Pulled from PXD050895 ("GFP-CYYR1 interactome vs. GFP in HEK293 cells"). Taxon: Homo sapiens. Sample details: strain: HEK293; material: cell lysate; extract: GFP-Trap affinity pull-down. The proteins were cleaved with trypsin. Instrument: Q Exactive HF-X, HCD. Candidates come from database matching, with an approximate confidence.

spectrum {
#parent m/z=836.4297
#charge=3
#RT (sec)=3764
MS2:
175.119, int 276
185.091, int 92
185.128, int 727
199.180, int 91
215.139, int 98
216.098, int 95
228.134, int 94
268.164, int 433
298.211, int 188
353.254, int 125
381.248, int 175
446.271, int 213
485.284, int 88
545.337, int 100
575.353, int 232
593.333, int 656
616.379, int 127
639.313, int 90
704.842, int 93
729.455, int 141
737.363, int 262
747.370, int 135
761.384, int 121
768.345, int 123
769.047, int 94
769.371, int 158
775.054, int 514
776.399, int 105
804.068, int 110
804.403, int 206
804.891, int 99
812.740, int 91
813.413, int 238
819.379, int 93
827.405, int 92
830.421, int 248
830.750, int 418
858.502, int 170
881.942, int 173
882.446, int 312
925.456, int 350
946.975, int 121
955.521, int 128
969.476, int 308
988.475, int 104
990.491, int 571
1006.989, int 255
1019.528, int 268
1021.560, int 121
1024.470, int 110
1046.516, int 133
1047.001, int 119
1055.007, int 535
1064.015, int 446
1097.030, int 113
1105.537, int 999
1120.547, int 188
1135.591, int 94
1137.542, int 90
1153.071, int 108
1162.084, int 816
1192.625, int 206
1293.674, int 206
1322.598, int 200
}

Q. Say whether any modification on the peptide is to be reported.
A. Negative.

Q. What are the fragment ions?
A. y1 at 175.119; y5 at 639.313; y6 at 768.345; y8 at 1024.470; y9 at 1137.542; y11²⁺ at 704.842; y12²⁺ at 761.384; y14²⁺ at 882.446; y15²⁺ at 946.975; y16²⁺ at 990.491; y17²⁺ at 1055.007; y18²⁺ at 1105.537; y18³⁺ at 737.363; y19²⁺ at 1162.084; y19³⁺ at 775.054; b2 at 185.128; b3 at 298.211; y18-NH3²⁺ at 1097.030; y19-H2O²⁺ at 1153.071; b4-H2O at 381.248; b9-NH3 at 969.476; precursor-H2O³⁺ at 830.421; precursor-NH3³⁺ at 830.750; internal LT at 215.139

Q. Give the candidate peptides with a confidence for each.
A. AILTESENKLRDLQQEAETYR, confident
Looks chimeric with: YSQTGNYELAVALSR (2+), giving y4 at 446.271; y5 at 545.337; y6 at 616.379; y7 at 729.455; y8 at 858.502; y9 at 1021.560; y11 at 1192.625; y12 at 1293.674